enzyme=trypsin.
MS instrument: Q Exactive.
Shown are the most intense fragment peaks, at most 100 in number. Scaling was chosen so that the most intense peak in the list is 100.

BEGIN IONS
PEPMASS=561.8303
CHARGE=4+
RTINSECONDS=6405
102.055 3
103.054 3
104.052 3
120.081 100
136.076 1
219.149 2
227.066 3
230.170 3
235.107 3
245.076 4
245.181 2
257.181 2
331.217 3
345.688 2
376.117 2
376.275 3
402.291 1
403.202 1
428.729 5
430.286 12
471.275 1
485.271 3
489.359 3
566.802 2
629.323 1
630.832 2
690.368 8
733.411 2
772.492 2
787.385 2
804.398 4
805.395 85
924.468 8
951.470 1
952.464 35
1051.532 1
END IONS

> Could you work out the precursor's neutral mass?
2243.292 Da = 4 × (m/z − 1.00728).

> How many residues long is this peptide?
It contains 14 residues.

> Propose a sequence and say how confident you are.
{"[+229.1629]-DFHINLYQVLPWLK[+229.1629]": "very high, 99%"}

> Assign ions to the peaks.
imm. F (120.081), imm. Y (136.076), tag ion (230.170), y2++ (245.181), y1 (376.275), b5++ (428.729), b6++ (485.271), y2 (489.359), b7++ (566.802), b3 (629.323), b8++ (630.832), y4 (772.492)

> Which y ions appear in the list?
y1, y2 and y4.

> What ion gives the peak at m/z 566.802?
m/z 566.802 is labelled b7++, which refers to the first 7 residues (DFHINLY), charge 2+.